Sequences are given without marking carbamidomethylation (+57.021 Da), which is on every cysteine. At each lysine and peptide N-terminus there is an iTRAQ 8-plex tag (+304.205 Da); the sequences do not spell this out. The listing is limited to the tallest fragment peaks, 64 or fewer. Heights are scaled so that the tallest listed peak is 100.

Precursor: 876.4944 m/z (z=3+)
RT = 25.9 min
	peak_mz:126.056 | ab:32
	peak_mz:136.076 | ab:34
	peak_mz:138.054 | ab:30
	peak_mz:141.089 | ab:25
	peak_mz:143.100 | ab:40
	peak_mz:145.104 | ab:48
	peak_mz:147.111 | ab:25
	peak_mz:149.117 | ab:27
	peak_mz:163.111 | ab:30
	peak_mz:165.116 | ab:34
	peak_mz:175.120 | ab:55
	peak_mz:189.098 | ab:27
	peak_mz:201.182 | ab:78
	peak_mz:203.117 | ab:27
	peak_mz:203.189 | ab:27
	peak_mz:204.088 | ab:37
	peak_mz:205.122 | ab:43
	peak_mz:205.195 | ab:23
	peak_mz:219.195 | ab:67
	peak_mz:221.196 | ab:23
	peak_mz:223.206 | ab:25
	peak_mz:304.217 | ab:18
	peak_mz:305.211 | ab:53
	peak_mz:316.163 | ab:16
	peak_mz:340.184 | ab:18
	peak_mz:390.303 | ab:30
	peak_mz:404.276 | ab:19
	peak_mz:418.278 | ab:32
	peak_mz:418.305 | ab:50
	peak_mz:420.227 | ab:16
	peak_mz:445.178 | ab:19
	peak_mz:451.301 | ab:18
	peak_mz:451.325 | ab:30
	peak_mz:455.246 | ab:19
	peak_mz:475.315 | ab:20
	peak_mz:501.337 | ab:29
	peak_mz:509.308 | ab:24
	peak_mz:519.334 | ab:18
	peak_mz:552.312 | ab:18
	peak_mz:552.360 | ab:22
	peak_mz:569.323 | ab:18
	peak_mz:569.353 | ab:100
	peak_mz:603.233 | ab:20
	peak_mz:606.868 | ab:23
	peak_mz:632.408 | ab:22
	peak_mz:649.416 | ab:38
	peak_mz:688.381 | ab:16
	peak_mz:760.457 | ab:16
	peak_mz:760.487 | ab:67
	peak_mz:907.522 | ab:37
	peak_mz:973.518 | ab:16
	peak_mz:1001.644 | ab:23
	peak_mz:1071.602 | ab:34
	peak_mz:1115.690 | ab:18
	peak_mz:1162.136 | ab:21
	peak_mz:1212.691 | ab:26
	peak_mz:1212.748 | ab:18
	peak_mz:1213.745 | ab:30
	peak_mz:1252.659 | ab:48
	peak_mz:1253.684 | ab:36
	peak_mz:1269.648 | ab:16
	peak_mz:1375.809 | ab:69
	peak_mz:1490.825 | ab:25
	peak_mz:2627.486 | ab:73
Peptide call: LTLQFTEDYPNKPPTVR
Confidence: secure, 99%
Calculated monoisotopic mass: 2626.4580 Da | Mass error: +1.3 ppm | Share of listed intensity explained: 32% | Bonds covered: 9 of 16 | Order not fixed by the main ion series: L3-Q4, F5-E7, K12-V16
Fragment assignments:
mz,ion
175.12,y1
1001.64,y6
1115.69,y7
1212.75,y8
606.87,y8 2+
1375.81,y9
1490.83,y10
418.31,b1
519.33,b2
760.49,b4
1252.66,b8
552.31,y5-NH3
501.34,b2-H2O
390.30,a1
2627.49,precursor
136.08,imm. Y
305.21,tag ion

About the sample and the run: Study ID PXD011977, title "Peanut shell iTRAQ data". Sampled organism(s): Arachis hypogaea. Experimental condition: run type: fraction series; material: shell; extract: high-pH reversed-phase peptide fraction; itraq channels: mixed treatment conditions. Cleavage enzyme: trypsin. The instrument was TripleTOF 5600.